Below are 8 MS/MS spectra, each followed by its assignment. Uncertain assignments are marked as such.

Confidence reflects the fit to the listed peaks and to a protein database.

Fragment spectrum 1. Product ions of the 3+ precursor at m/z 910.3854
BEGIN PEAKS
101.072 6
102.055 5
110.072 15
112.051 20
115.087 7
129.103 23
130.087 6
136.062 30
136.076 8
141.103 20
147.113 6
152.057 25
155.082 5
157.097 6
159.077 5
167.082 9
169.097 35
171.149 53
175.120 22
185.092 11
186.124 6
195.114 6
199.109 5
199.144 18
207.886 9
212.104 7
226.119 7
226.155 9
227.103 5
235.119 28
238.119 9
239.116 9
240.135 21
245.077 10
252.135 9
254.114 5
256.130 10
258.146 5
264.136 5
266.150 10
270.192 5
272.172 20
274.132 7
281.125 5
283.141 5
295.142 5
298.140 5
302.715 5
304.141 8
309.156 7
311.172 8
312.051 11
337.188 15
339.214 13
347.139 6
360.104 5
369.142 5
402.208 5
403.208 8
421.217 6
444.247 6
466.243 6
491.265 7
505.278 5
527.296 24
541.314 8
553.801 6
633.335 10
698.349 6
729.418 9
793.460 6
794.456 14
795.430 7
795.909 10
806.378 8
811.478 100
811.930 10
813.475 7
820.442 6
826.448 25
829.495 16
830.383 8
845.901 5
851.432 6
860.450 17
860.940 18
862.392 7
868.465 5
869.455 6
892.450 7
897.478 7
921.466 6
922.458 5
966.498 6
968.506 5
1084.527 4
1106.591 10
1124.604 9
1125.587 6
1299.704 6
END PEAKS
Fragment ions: y1 at 147.11; y6 at 729.42; y8^2 at 444.25; b2 at 199.14; y1-18 at 129.10; y1-17 at 130.09; y2-18 at 258.15; y11-98 at 1124.60; a2 at 171.15; Imm-E at 102.06
Ranked matches:
1. VVEDDEDETMEDVPAS[Phospho]SAPVKEEK at M+1 - 35%
2. VVEDDEDETMEDVPASS[Phospho]APVKEEK at M+1 - 20%
The doubt is over which residue is modified.

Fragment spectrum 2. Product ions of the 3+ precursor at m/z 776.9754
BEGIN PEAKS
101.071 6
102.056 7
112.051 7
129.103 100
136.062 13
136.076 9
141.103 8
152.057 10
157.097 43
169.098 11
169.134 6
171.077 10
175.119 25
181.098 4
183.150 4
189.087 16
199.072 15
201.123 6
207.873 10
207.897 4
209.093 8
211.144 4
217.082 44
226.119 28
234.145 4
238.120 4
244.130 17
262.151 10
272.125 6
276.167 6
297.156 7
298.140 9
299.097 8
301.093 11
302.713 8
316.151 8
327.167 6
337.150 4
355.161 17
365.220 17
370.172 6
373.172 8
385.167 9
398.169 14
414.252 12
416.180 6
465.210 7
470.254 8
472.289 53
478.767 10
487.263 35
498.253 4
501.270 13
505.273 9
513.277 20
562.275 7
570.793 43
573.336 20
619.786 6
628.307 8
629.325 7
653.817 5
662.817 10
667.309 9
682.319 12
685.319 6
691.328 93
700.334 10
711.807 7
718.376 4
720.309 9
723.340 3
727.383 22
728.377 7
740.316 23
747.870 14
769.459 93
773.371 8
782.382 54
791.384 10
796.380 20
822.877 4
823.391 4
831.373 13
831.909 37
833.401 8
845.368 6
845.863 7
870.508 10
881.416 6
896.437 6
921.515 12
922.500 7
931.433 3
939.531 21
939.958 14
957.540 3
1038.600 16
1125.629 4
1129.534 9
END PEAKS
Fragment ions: y1 at 175.12; y2 at 276.17; y4 at 487.26; y7^2 at 414.25; y8^2 at 478.77; y9^2 at 562.28; y10^2 at 619.79; b2 at 157.10; b3 at 244.13; b4 at 373.17; y8-17^2 at 470.25; y9-98^2 at 513.28; y10-98^2 at 570.79; y11-98^2 at 628.31; y12-98^2 at 711.81; y13-98^2 at 740.32; b3-18 at 226.12; b4-18 at 355.16; a2 at 129.10; internal-VSE-18 at 298.14; internal-VSE at 316.15; Imm-E at 102.06
Ranked matches:
1. GVSEVS[Phospho]IGS[Phospho]DDS[Phospho]ELARPNTR - 95%
Chemical formula: C84H144N27O44P3
Backbone bonds with an ion: 10 of 19
Organism: Neurospora crassa

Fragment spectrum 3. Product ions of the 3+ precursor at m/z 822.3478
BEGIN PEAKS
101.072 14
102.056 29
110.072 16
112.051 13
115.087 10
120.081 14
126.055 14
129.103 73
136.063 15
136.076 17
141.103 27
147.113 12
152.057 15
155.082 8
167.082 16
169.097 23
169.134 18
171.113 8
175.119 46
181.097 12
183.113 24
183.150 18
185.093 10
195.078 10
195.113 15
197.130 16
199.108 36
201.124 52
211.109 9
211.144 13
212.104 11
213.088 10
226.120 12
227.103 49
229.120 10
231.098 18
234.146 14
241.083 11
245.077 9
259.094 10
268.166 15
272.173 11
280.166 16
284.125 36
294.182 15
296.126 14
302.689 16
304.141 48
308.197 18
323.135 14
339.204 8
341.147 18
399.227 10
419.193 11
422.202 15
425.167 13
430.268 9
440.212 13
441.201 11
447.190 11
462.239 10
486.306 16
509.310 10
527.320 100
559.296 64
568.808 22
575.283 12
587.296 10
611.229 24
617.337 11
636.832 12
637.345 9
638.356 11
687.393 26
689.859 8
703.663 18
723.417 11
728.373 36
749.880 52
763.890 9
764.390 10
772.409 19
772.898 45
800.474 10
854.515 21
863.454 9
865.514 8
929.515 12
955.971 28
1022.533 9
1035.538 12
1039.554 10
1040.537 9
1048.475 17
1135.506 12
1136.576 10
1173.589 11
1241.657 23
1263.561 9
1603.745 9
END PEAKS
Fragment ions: y1 at 175.12; y5 at 559.30; y6 at 687.39; y7 at 800.47; y8 at 929.52; y10 at 1173.59; y10^2 at 587.30; y11^2 at 636.83; y13^2 at 749.88; b2 at 259.09; b2-18 at 241.08; a1 at 102.06; a2 at 231.10; Imm-Q at 101.07
Ranked matches:
1. EEPES[Phospho]EGEPEVDEELKGAQQR - 90%
Chemical formula: C97H154N27O46P
Backbone bonds with an ion: 9 of 20
Organism: Neurospora crassa

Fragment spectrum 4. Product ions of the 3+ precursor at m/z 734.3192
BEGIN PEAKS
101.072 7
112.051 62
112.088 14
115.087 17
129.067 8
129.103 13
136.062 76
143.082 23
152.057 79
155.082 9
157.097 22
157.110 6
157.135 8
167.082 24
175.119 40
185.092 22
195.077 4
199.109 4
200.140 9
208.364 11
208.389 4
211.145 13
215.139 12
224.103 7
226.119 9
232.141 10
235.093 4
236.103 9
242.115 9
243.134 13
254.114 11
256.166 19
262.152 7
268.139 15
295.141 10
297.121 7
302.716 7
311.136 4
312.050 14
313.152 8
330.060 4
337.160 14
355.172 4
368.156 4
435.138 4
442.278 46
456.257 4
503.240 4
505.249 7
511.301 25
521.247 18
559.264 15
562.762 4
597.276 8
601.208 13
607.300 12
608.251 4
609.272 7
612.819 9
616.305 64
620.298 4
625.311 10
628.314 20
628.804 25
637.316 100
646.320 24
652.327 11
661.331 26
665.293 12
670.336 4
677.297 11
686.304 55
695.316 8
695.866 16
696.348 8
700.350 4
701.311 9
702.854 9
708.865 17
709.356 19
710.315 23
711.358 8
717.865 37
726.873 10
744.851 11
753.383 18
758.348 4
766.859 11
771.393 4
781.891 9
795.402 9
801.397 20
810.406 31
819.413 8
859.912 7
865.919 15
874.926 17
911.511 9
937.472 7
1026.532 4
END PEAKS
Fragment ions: y1 at 175.12; y2 at 232.14; y4 at 442.28; y5 at 609.27; y10^2 at 505.25; y11^2 at 562.76; b2 at 129.07; b3 at 226.12; b4 at 313.15; y1-18 at 157.11; y5-98 at 511.30; y10-98 at 911.51; y10-98^2 at 456.26; y11-98 at 1026.53; y15-98^2 at 744.85; b4-18 at 295.14; a2 at 101.07; Imm-R-17 at 112.09
Ranked matches:
1. AGPSSSGAPSPT[Phospho]N[Deamidated]GGSAKS[Phospho]PLGR - 60%
2. AGPSSSGAPSPT[Phospho]NGGSAKS[Phospho]PLGR at M+1 - 5%
3. AGPSSSGAPS[Phospho]PTNGGSAKS[Phospho]PLGR at M+1 - 5%

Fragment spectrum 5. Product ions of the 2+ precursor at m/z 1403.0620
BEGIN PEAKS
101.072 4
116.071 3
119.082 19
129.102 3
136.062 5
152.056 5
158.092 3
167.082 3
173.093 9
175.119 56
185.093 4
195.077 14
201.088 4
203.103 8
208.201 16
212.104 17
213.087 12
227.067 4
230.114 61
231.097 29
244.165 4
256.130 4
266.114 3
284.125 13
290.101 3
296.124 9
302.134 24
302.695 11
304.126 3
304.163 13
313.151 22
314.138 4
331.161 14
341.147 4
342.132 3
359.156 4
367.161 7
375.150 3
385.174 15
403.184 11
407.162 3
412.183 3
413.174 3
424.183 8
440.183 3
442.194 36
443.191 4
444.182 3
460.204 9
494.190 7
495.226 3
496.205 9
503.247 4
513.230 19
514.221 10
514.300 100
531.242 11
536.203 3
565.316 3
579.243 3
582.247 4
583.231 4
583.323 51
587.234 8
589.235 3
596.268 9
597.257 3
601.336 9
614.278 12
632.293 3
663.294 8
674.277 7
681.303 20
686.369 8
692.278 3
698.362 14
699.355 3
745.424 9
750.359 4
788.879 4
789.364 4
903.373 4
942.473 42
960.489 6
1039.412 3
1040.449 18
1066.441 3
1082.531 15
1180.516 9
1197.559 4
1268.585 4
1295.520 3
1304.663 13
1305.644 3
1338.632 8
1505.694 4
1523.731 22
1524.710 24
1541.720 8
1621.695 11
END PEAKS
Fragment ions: y1 at 175.12; y2 at 304.16; y4 at 514.30; y5 at 681.30; y8 at 1040.45; b2 at 230.11; b3 at 331.16; b4 at 460.20; b5 at 531.24; b6 at 632.29; y1-17 at 158.09; y5-98 at 583.32; y5-18 at 663.29; y8-98 at 942.47; y10-98 at 1180.52; y11-98 at 1295.52; y15-98 at 1621.70; b2-18 at 212.10; b2-17 at 213.09; b3-18 at 313.15; b3-17 at 314.14; b4-18 at 442.19; b5-18 at 513.23; b5-17 at 514.22; b6-18 at 614.28; b9-18 at 903.37; b10-18 at 1066.44; a5 at 503.25; internal-AT at 173.09; internal-EA at 201.09; internal-TE-28 at 203.10; internal-TE at 231.10; internal-PGT at 256.13; internal-TEA-18 at 284.13; internal-SDS at 290.10; internal-TEA at 302.13; internal-QTE-18 at 341.15; internal-QTE at 359.16; internal-ATSD at 375.15; internal-TEAT at 403.18; Imm-Q at 101.07
Ranked matches:
1. TQTEATSDSYPGTADAS[Phospho]PFDS[Phospho]PLER at M+2 - 90%
2. TQTEATSDS[Phospho]YPGTADASPFDS[Phospho]PLER at M+2 - 5%
The doubt is over which residue is modified.
Chemical formula: C111H169N29O52P2
Backbone bonds with an ion: 10 of 24
Organism: Neurospora crassa

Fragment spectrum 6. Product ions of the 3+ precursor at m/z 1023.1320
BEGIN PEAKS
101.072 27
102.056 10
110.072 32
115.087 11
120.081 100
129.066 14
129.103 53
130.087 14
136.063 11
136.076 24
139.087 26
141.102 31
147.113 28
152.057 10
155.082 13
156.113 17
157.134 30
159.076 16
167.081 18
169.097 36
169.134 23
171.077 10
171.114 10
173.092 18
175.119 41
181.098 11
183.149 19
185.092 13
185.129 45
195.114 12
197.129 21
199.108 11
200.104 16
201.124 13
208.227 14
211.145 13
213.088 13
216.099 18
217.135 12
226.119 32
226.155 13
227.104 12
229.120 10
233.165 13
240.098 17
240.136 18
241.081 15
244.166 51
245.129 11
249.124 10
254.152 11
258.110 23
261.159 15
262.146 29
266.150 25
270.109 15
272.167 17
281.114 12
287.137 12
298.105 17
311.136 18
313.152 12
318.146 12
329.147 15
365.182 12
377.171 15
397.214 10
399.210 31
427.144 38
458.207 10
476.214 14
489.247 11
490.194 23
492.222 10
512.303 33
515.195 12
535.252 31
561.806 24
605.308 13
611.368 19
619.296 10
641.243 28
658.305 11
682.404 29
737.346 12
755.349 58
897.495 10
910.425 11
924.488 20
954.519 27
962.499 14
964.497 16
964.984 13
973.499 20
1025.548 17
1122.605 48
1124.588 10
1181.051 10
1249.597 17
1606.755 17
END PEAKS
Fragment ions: y1 at 147.11; y3 at 377.17; y5 at 619.30; y7 at 910.43; y10 at 1249.60; y12^2 at 755.35; y13 at 1606.76; b2 at 185.13; y1-18 at 129.10; y1-17 at 130.09; y21-98^2 at 1181.05; b3-18 at 254.15; a2 at 157.13; a3 at 244.17; internal-APG at 226.12; internal-PPA at 266.15; internal-PGD at 270.11; internal-PPAPGD at 535.25; Imm-Q at 101.07; Imm-E at 102.06; Imm-H at 110.07; Imm-F at 120.08; Imm-Y at 136.08
Ranked matches:
1. IASSTFPPAPGDHT[Phospho]PPYPELYQELDDK at M+2 - 75%

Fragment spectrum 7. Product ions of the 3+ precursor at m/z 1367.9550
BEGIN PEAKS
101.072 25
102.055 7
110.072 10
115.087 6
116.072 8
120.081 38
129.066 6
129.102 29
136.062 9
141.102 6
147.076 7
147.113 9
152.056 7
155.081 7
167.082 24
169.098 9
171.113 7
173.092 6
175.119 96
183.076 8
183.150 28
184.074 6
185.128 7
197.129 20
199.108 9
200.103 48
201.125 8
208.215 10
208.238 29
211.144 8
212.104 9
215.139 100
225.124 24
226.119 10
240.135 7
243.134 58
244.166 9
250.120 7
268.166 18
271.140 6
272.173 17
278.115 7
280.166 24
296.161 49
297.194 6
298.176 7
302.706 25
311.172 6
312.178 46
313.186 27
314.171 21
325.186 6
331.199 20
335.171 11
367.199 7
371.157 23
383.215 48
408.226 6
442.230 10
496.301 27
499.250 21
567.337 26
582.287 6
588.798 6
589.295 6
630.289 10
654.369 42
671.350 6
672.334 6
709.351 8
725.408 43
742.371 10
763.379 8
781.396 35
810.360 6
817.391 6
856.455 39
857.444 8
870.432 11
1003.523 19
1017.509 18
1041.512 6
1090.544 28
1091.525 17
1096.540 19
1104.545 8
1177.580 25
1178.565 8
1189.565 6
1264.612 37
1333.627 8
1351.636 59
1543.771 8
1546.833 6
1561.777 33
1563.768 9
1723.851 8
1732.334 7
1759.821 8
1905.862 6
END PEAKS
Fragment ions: y1 at 175.12; y2 at 312.18; y3 at 383.22; y4 at 496.30; y5 at 567.34; y6 at 654.37; y7 at 725.41; y8 at 856.46; y9 at 1003.52; y10 at 1090.54; y11 at 1177.58; y11^2 at 589.30; y12 at 1264.61; y13 at 1351.64; y15 at 1561.78; y15^2 at 781.40; b2 at 243.13; b3 at 314.17; b4 at 442.23; y13-18 at 1333.63; y15-18 at 1543.77; b2-18 at 225.12; b3-18 at 296.16; a1 at 102.06; a2 at 215.14; internal-TA-18 at 155.08; internal-TA at 173.09; internal-PI-28 at 183.15; internal-IA at 185.13; internal-AQ at 200.10; internal-IS at 201.13; internal-PI at 211.14; internal-QP at 226.12; internal-AAQ at 271.14; internal-SPI-18 at 280.17; internal-SPI at 298.18; internal-IAQ at 313.19; Imm-Q at 101.07; Imm-H at 110.07; Imm-F at 120.08
Ranked matches:
1. EIAQPT[Phospho]GDKTAAQFSVS[Phospho]PSTFQSPISSSSFMASALAHR at M+2 - 10%
2. EIAQPTGDKT[Phospho]AAQFSVS[Phospho]PSTFQSPISSSSFMASALAHR at M+2 - 10%
3. EIAQPTGDKTAAQFSVS[Phospho]PSTFQS[Phospho]PISSSSFMASALAHR at M+2 - 10%
4. EIAQPTGDKTAAQFS[Phospho]VS[Phospho]PSTFQSPISSSSFMASALAHR at M+2 - 10%
The doubt is over which residue is modified.

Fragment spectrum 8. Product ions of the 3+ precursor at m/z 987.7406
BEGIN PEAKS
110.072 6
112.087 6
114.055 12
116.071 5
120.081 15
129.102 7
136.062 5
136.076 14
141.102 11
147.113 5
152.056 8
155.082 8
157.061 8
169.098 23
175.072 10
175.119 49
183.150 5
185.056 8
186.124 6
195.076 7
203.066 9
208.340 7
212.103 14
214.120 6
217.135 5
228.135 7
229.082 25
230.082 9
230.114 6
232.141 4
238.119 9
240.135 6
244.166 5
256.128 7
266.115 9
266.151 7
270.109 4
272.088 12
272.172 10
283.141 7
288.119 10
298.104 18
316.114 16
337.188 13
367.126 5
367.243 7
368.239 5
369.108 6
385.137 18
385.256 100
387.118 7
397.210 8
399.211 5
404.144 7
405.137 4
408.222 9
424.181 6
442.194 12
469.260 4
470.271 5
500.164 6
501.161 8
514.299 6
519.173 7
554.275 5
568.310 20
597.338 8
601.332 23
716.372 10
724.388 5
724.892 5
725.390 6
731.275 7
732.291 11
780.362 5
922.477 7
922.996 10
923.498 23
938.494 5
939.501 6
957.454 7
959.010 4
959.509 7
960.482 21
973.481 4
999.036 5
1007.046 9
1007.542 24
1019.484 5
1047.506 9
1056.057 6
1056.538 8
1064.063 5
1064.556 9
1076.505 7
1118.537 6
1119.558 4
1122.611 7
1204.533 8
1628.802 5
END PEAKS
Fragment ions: y1 at 175.12; y4 at 514.30; y5 at 601.33; y8 at 960.48; y9 at 1047.51; y10 at 1118.54; y15^2 at 780.36; b4-18 at 469.26; Imm-R-17 at 112.09; Imm-F at 120.08; Imm-Y at 136.08
Ranked matches:
1. RTQTEATS[Phospho]DS[Phospho]YPGTADASPFDSPLER at M+2 - 10%
2. RTQTEAT[Phospho]SDS[Phospho]YPGTADASPFDSPLER at M+2 - 10%
3. RTQT[Phospho]EATSDS[Phospho]YPGTADASPFDSPLER at M+2 - 10%
4. RTQTEAT[Phospho]S[Phospho]DSYPGTADASPFDSPLER at M+2 - 5%
The doubt is over which residue is modified.

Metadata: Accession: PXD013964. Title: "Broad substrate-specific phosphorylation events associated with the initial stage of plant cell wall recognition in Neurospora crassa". organism=Neurospora crassa. The digestion used trypsin. Instrument for these spectra: Q Exactive.